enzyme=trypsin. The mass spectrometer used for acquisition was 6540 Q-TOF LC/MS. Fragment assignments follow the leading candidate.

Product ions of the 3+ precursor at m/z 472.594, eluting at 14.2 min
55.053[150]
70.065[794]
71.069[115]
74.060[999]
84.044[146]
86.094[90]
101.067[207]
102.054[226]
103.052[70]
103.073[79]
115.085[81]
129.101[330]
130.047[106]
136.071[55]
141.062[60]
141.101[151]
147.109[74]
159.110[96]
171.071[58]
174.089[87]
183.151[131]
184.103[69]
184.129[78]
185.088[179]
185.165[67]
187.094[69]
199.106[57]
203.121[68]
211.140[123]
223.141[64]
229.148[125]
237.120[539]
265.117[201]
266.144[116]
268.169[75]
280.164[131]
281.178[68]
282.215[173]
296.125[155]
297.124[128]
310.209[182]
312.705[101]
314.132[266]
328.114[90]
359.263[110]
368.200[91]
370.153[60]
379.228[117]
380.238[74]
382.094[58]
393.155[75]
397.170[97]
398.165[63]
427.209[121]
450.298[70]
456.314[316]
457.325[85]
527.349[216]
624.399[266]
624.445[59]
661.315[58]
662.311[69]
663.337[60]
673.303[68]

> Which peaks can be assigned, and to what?
- 70.065: immonium P
- 71.069: immonium P M+1
- 74.060: y1(2+)
- 84.044: immonium E-18
- 86.094: immonium L/I
- 102.054: immonium E
- 129.101: y1-18
- 147.109: y1
- 183.151: LP-28 internal
- 185.088: PS internal
- 199.106: TP internal
- 211.140: LP internal
- 229.148: y2-17
- 237.120: a2
- 265.117: b2
- 266.144: PAP internal
- 296.125: PSE-18 internal
- 310.209: PLV internal
- 312.705: y6(2+)
- 314.132: PSE internal
- 359.263: y3
- 379.228: PAPL internal
- 427.209: LPSE internal
- 456.314: y4
- 457.325: y4 M+1
- 527.349: y5
- 624.399: y6
- 673.303: b6-18

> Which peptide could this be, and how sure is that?
1. TYLPSETPAPLVK (99%)

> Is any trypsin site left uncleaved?
Zero.